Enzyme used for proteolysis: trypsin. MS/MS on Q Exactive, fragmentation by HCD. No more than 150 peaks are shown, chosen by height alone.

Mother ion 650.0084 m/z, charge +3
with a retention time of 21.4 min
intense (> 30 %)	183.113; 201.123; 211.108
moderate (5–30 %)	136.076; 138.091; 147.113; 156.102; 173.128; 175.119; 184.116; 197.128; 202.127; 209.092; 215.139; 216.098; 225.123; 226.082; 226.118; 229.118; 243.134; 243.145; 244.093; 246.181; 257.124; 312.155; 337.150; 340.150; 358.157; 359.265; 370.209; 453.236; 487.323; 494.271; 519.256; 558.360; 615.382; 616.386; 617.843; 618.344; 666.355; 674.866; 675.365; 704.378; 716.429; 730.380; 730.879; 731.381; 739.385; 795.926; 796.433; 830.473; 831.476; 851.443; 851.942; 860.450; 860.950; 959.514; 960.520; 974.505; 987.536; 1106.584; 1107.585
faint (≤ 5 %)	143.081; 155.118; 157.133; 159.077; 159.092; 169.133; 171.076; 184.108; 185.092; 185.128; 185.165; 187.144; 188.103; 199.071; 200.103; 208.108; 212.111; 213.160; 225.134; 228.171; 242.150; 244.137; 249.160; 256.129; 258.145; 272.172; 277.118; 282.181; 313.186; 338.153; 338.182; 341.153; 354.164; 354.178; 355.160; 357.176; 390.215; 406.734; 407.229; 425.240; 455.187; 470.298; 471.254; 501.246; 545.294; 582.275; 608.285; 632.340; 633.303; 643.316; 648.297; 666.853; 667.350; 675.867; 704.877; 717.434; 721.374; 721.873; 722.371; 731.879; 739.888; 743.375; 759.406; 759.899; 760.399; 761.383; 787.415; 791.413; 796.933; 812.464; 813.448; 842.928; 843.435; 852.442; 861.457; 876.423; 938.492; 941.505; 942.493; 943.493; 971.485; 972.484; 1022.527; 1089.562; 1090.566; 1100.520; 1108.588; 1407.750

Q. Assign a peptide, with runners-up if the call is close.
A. EVELENKFENTGAQLVK (high, 99%)

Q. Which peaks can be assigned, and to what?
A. 147.11: y1; 246.18: y2; 359.27: y3; 487.32: y4; 558.36: y5; 615.38: y6; 716.43: y7; 830.47: y8; 959.51: y9; 1106.58: y10; 617.84: y11²⁺; 674.87: y12²⁺; 739.39: y13²⁺; 795.93: y14²⁺; 860.45: y15²⁺; 229.12: b2; 358.16: b3; 228.17: y2-H2O; 470.30: y4-NH3; 812.46: y8-H2O; 813.45: y8-NH3; 406.73: y8-H2O²⁺; 407.23: y8-NH3²⁺; 941.51: y9-H2O; 942.49: y9-NH3; 471.25: y9-H2O²⁺; 1089.56: y10-NH3; 666.36: y12-NH3²⁺; 730.38: y13-H2O²⁺; 730.88: y13-NH3²⁺; 787.42: y14-NH3²⁺; 851.44: y15-H2O²⁺; 211.11: b2-H2O; 340.15: b3-H2O; 453.24: b4-H2O; 582.28: b5-H2O; 971.49: b8-H2O; 1100.52: b9-H2O; 608.29: b10-NH3²⁺; 201.12: a2; 974.51: parent²⁺; 159.08: int. TG; 185.17: int. LV-CO; 188.10: int. NT-CO; 200.10: int. AQ; 213.16: int. LV; 215.14: int. EL-CO; 216.10: int. NT; 225.12: int. EL-H2O; 226.08: int. EN-H2O; 242.15: int. QL; 243.13: int. EL; 243.15: int. NK; 244.09: int. EN; 257.12: int. GAQ; 277.12: int. FE; 313.19: int. AQL; 357.18: int. LEN; 370.21: int. GAQL; 390.22: int. NKF; 519.26: int. ENKF; 202.13: a2 isotope; 212.11: b2-H2O isotope; 244.14: int. EL isotope; 341.15: b3-H2O isotope; 616.39: y6 isotope; 618.34: y11²⁺ isotope; 666.85: y12-NH3²⁺ isotope; 667.35: y12-NH3²⁺ 2nd isotope; 675.37: y12²⁺ isotope; 675.87: y12²⁺ 2nd isotope; 717.43: y7 isotope; 731.38: y13-NH3²⁺ isotope; 731.88: y13-NH3²⁺ 2nd isotope; 739.89: y13²⁺ isotope; 796.43: y14²⁺ isotope; 796.93: y14²⁺ 2nd isotope; 831.48: y8 isotope; 851.94: y15-H2O²⁺ isotope; 852.44: y15-H2O²⁺ 2nd isotope; 860.95: y15²⁺ isotope; 861.46: y15²⁺ 2nd isotope; 943.49: y9-NH3 isotope; 960.52: y9 isotope; 972.48: b8-H2O isotope; 1090.57: y10-NH3 isotope; 1107.59: y10 isotope; 1108.59: y10 2nd isotope

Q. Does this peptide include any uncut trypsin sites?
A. Missed sites: 1, after K7.

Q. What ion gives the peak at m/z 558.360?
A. m/z 558.360 is y5: the last 5 residues (AQLVK), charge 1+.

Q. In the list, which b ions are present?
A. b2 and b3.